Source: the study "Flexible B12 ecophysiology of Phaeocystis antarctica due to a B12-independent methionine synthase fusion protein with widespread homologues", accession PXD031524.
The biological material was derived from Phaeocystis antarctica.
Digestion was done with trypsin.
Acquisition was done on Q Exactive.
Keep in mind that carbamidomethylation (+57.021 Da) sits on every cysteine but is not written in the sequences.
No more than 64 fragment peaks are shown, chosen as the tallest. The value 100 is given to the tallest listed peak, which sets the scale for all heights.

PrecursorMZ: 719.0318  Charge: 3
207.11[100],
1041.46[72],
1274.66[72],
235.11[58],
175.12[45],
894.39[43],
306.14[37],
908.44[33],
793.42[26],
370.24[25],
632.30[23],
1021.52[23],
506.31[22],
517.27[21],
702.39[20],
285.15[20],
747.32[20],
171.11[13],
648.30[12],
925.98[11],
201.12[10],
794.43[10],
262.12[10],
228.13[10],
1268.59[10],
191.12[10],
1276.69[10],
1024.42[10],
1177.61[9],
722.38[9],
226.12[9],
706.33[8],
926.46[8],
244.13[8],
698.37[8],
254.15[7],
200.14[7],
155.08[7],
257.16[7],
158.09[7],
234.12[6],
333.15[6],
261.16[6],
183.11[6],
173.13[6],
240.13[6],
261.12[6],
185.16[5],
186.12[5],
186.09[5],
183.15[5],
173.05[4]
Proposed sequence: SFAFNADKPGVLDASEAIFR [firm, 99%]
Modifications: none
Molecular formula: C98H147N25O30
Precursor error: -0.5 ppm
Share of listed intensity explained: 53%
Bond coverage: 10 of 19
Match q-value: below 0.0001
Protein match: CobN/magnesium chelatase domain-containing protein (PANT1444_LOCUS16358, A0A7S0F2E2)
Neutral mass: 2154.074 Da
Order not fixed by the main ion series: S1-F2, F4-K8, G10-V11, S15-E16, A17-F19
Fragment assignments: internal PG = 155.08 | y1-NH3 = 158.09 | y1 = 175.12 | internal NA = 186.09 | a2 = 207.11 | internal FN-CO = 234.12 | b2 = 235.11 | internal DK = 244.13 | internal PGV = 254.15 | internal IF = 261.16 | internal FN = 262.12 | b3 = 306.14 | internal AFN = 333.15 | y4 = 506.31 | y6 = 722.38 | y7 = 793.42 | y8 = 908.44 | y9 = 1021.52 | y11 = 1177.61 | y12 = 1274.66
Another precursor seems to contribute: GLGGIFFDDLNDR (2+), giving b2 = 171.11 | b3 = 228.13 | b4 = 285.15 | y4 = 517.27 | y5 = 632.30 | y6 = 747.32 | y7 = 894.39 | y8 = 1041.46 | y11 = 1268.59